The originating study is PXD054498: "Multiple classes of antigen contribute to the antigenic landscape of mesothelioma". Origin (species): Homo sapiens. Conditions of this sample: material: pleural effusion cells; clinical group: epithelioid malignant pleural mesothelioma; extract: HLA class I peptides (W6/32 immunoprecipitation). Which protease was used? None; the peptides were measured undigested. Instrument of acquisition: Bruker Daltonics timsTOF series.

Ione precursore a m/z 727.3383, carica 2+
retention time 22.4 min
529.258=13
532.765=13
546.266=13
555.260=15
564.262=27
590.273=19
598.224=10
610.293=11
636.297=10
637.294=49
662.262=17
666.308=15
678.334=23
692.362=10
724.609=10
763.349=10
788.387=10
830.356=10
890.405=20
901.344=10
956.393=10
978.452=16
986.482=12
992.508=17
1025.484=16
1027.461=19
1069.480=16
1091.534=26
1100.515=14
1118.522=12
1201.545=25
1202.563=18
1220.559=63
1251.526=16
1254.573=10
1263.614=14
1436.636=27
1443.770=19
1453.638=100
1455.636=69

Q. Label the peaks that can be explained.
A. 590.273 -> y6+, 890.405 -> y9+ +KDG, 1118.522 -> y11+ +DL, 610.293 -> y12++ +T, 564.262 -> b5+, 692.362 -> b6+ +K, 978.452 -> b9+ +DGN, 1091.534 -> b10+ +L, 546.266 -> b10++, 1220.559 -> b11+ +E, 986.482 -> y10-NH3+, 1100.515 -> y11-H2O+, 1201.545 -> y12-H2O+, 1202.563 -> b11-H2O+, 637.294 -> b12-H2O++, 666.308 -> b13-NH3++

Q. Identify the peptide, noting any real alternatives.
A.
1. SFTDLKDGNLEAGS, 99%

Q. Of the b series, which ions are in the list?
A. b5, b6, b9, b10 and b11.